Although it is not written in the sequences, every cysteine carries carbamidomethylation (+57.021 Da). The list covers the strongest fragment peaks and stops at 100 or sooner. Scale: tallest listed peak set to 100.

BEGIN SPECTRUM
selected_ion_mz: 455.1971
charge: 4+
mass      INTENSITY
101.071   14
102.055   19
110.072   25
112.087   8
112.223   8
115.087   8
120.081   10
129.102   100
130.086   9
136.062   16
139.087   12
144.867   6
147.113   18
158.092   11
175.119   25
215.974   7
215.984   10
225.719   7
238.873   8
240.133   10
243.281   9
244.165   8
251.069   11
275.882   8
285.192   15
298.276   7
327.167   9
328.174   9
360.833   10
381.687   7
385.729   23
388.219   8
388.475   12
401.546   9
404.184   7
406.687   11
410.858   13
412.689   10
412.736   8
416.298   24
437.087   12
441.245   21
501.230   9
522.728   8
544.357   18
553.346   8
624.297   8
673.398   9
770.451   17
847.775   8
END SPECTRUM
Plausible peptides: no peptide assigned
Precursor neutral mass: 1816.759 Da

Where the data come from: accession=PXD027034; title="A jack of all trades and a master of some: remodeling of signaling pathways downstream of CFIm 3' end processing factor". Source species: Homo sapiens. Recorded for this sample: material: cultured cells (cell line). Measurements were performed with Q Exactive HF as the instrument.